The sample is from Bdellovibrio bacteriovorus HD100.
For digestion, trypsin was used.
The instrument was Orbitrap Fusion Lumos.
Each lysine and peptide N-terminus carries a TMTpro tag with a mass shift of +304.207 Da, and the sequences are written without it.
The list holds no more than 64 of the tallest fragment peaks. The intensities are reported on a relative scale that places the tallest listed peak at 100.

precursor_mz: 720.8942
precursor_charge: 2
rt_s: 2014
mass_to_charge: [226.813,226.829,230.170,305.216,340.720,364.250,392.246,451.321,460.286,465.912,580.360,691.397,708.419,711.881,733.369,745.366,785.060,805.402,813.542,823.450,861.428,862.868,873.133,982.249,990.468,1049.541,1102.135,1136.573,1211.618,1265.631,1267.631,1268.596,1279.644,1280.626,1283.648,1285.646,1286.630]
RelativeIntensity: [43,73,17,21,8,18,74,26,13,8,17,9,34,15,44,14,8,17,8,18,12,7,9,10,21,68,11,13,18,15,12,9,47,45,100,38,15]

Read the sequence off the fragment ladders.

The neutral mass is 1439.774 Da for the 2+ precursor at m/z 720.8942.

For the y series, read from the C-terminus and start from water plus a proton (19.018):
y1 451.321: +432.303 = K(+304.21)
y2 580.360: +129.039 = E
y3 708.419: +128.059 = Q
y4 823.450: +115.031 = D
y6 1049.541: +226.091 = a gap, perhaps E + P
From the final y ion to the full peptide (MH+): 391.24 = S with the terminal +304.21

The b ions, taken from the N-terminus, build up from a proton (1.007):
b1 392.246: +391.239 = S with the terminal +304.21
b? 733.369: +341.123 = a stretch that the mass alone does not identify
b? 861.428: +128.059 = Q
b? 990.468: +129.040 = E
From the last b ion to the whole peptide (MH+ - H2O): 432.30 = K(+304.21)

Combined: S[226.091 Da]DQEK. These steps give only the mass of each gap.

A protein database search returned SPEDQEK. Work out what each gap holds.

PE accounts for the 226.091 gap (calc. 226.095).
Its calculated mass is 1439.775 Da, and the precursor gives 1439.774.

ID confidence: near certain, 99%
Fragment matches:
- y1, 451.321
- y2, 580.360
- y3, 708.419
- y4, 823.450
- y6, 1049.541
- b1, 392.246
- b4, 733.369
- b5, 861.428
- b6, 990.468
- y3-NH3, 691.397
- a1, 364.250
- precursor-H2O 2+, 711.881
- cleaved tag, 305.216